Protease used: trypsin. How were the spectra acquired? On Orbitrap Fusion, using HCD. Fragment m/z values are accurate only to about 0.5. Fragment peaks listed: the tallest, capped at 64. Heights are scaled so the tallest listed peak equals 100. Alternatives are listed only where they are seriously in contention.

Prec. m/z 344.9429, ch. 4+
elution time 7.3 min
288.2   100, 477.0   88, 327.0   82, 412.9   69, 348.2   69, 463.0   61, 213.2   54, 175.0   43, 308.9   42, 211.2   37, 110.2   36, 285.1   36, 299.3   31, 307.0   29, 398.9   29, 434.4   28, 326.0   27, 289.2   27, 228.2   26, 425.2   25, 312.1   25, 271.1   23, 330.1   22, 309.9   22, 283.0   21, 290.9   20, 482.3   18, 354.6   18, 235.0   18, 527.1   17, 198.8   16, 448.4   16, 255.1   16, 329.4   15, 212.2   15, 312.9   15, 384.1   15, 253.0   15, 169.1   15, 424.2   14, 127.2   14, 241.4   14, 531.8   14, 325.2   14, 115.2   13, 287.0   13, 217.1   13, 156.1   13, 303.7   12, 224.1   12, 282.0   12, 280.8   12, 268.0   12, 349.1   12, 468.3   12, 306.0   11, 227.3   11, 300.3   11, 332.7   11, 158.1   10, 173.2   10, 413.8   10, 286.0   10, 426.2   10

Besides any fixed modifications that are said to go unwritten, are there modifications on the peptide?
No, there is none to report.

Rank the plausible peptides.
  ARPVRDEAGHLR | high

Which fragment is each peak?
110.2 imm H, 175.0 y1, 228.2 b2, 288.2 y2, 299.3 b8(3+), 325.2 b3, 348.2 b6(2+), 412.9 b7(2+), 424.2 b4, 425.2 y3, 426.2 y3 13C, 448.4 b8(2+), 477.0 b9(2+) or y8(2+), 482.3 y4